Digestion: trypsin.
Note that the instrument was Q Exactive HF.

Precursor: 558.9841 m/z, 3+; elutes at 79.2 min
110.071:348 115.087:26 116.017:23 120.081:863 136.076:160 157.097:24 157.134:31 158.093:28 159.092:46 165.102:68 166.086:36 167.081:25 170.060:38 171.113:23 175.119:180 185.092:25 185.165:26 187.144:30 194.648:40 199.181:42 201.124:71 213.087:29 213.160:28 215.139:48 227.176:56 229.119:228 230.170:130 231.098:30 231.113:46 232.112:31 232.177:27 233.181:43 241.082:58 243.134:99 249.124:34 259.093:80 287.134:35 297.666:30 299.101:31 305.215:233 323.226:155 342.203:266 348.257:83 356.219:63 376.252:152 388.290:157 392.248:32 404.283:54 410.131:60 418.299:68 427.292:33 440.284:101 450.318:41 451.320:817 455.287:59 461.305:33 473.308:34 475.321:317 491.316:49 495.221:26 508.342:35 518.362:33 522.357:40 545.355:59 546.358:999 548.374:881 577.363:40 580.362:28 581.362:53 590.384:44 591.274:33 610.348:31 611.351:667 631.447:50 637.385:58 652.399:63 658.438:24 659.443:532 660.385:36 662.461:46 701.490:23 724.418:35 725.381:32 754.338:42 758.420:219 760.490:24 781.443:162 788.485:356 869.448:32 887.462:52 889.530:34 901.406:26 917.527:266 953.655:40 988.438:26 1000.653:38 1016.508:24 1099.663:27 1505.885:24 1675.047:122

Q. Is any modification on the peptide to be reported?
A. Yes. Reportable: a TMTpro tag on the N-terminus, carbamidomethylation on C8 and a TMTpro tag on K9.

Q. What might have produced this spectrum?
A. (tmtpro)-AVAIEEFC(cam)K(tmtpro) - secure

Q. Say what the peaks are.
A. 120.081 imm F | 171.113 int VA | 215.139 int IE-CO | 231.098 int EE-CO | 241.082 int EE-H2O | 243.134 int IE | 259.093 int EE | 297.666 y2-NH3++ | 305.215 cleaved tag | 348.257 a1 | 376.252 b1 | 451.320 y1 | 475.321 b2 | 518.362 a3 | 546.358 b3 | 611.351 y2 | 631.447 a4 | 659.443 b4 | 758.420 y3 | 760.490 a5 | 788.485 b5 | 869.448 y4-H2O | 887.462 y4 | 889.530 a6 | 917.527 b6 | 1016.508 y5